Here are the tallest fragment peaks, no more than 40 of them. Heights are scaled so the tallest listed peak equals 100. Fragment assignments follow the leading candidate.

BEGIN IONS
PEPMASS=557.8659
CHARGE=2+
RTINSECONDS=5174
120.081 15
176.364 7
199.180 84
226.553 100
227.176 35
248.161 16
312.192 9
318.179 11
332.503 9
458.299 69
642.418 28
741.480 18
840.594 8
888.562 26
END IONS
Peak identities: 199.180 [a2], 458.299 [y4], 227.176 [b2], 642.418 [y6], 888.562 [y8], 741.480 [y7], 248.161 [y2], 120.081 [imm. F], 312.192 [internal PLT]
Rank 1: IIFVALPLTK, 99%
Mods: none | Calculated monoisotopic mass: 1113.7162 Da | Mass error: +1.0 ppm | Matched intensity: 69% | Bonds covered: 5 of 9 | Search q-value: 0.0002 | Protein match: Phosphoglycerate dehydrogenase (SAMN02745226_00020, A0A1M7RR89) | Residues: 199-208 | Protein's organism: Fervidobacterium gondwanense | Precursor neutral mass: 1113.717 Da | Residues the ladder does not order: A5-L6, P7-L8, T9-K10

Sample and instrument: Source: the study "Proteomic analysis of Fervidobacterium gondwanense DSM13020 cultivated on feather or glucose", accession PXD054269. Sample species: Fervidobacterium gondwanense DSM 13020. Recorded for this sample: strain: DSM 13020; genome: CP126501. The enzyme used for digestion was trypsin. The instrument used was Orbitrap Exploris 480.